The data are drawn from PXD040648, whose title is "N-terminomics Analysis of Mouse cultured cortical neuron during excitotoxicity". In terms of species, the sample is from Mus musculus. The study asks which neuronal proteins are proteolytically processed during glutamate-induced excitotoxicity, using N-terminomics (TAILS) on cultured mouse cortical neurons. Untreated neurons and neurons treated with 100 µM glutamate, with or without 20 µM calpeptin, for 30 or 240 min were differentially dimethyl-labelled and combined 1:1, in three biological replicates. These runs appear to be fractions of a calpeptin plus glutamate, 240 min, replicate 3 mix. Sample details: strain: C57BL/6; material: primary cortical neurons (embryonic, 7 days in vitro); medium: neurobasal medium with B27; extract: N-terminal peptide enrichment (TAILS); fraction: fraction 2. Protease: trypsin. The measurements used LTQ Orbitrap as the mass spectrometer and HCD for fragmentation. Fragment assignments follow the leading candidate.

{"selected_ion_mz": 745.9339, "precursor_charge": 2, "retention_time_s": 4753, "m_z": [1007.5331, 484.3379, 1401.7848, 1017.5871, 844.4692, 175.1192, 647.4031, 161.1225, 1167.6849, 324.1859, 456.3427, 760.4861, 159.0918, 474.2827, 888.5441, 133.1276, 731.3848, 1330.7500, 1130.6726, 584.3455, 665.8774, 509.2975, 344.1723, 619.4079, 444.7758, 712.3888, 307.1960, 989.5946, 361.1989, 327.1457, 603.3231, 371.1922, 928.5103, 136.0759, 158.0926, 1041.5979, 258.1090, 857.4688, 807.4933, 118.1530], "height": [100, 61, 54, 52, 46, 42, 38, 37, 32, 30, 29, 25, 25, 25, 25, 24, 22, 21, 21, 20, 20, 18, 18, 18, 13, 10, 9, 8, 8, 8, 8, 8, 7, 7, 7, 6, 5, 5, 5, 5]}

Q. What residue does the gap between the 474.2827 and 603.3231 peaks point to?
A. The step is 129.0404; glutamate (E) has residue mass 129.0426 and matches it.

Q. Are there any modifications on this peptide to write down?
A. Yes (a deuterated dimethyl label on the N-terminus and a deuterated dimethyl label on K4).

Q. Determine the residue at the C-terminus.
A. It is arginine (R).

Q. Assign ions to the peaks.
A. 175.1192 (y1 +R); 361.1989 (y2 +W); 474.2827 (y3 +L); 603.3231 (y4 +E); 731.3848 (y5 +Q); 844.4692 (y6 +I); 1007.5331 (y7 +Y); 1167.6849 (y8 +K[Dimethyl:2H(4)]); 584.3455 (y8++); 1330.7500 (y9 +Y); 665.8774 (y9++); 1401.7848 (y10 +A); 161.1225 (b2 +[Dimethyl:2H(4)]-GA); 324.1859 (b3 +Y); 484.3379 (b4 +K[Dimethyl:2H(4)]); 647.4031 (b5 +Y); 760.4861 (b6 +I); 888.5441 (b7 +Q); 444.7758 (b7++); 1017.5871 (b8 +E); 509.2975 (b8++); 1130.6726 (b9 +L); 158.0926 (y1-NH3); 344.1723 (y2-NH3); 133.1276 (a2); 456.3427 (a4); 619.4079 (a5); 989.5946 (a8); 258.1090 (internal QE); 371.1922 (internal IQE); 136.0759 (immonium Y); 159.0918 (immonium W)

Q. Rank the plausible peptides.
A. [Dimethyl:2H(4)]-GAYK[Dimethyl:2H(4)]YIQELWR (0.90)

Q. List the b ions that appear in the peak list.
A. b2, b3, b4, b5, b6, b7, b8 and b9.

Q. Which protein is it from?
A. Large ribosomal subunit protein eL15 (Rpl15, Q9CZM2), residues 2 to 12.

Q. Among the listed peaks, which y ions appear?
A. y1, y2, y3, y4, y5, y6, y7, y8, y9 and y10.